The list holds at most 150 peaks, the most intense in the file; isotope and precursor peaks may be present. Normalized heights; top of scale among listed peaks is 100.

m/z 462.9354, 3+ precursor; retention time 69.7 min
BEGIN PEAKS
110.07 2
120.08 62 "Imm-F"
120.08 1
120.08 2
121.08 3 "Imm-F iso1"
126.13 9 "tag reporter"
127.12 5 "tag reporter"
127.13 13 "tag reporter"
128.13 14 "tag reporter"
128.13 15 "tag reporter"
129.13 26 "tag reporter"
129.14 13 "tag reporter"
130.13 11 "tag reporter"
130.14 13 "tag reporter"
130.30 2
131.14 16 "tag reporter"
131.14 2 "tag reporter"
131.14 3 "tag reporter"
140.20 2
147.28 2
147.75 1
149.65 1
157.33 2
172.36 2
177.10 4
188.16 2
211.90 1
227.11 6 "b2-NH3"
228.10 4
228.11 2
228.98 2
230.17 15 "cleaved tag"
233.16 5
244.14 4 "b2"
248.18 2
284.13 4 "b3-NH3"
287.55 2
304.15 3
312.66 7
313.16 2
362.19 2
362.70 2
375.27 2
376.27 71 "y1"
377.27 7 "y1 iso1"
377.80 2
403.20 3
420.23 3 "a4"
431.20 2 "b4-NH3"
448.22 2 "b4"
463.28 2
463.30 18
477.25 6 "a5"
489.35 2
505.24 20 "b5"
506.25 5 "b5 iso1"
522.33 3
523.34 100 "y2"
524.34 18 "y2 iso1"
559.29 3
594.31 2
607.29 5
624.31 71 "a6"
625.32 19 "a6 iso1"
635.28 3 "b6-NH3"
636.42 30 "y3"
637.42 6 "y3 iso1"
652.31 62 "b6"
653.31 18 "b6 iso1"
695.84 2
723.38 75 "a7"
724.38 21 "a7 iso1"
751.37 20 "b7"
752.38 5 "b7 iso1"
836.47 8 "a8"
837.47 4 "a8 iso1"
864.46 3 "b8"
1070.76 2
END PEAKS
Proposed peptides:
#1 SRGFGFVLFK[TMT6plex] | 0.99
Calculated monoisotopic mass: 1385.8022 Da
Backbone bonds with an ion: 7 of 9
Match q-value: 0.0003

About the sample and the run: The sample originates from Mus musculus. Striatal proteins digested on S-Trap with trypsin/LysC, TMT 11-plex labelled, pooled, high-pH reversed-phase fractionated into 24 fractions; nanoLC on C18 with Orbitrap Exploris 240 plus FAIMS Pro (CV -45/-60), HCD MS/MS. Recorded for this sample: run type: fraction series; material: striatum; mixed conditions: vehicle + L-dopa and sitagliptin + L-dopa; fraction: fraction 05. Protease for the digest: trypsin. The peptide ions were fragmented by HCD; the mass spectrometer was Orbitrap Exploris 240.